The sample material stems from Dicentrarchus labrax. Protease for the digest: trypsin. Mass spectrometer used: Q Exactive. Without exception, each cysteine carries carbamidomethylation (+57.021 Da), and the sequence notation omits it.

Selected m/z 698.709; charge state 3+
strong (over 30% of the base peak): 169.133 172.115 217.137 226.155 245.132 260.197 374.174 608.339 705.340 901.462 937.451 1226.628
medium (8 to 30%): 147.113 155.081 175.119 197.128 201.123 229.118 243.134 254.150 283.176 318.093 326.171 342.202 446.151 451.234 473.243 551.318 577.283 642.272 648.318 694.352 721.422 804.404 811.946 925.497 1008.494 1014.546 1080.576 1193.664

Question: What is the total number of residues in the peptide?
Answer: It contains 20 residues.

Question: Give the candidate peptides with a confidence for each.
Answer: MLEVLGPKPDLPVGASDDIK (99%)

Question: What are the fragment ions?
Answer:
y(1): 147.113
int. GP: 155.081
int. PV-CO: 169.133
int. PV: 197.128
int. EV-CO: 201.123
a(2): 217.137
int. PK: 226.155
int. EV: 229.118
int. LE: 243.134
b(2): 245.132
int. PVG: 254.150
y(2): 260.197
int. GPK: 283.176
int. SDD: 318.093
int. PDL: 326.171
int. LEV: 342.202
b(3): 374.174
y(9)²⁺: 451.234
b(4): 473.243
int. PKPDL: 551.318
y(5): 577.283
y(6): 648.318
y(7): 705.340
y(8): 804.404
y(9): 901.462
y(18)²⁺: 925.497
y(10): 1014.546
b(10): 1080.576
b(11): 1193.664
y(12): 1226.628

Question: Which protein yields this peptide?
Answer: Gelsolin (gsna, A0A8C4GNV4), residues 219 to 238.

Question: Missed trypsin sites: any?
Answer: None present.

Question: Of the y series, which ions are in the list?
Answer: y1, y2, y5, y6, y7, y8, y9, y10, y12 and y18.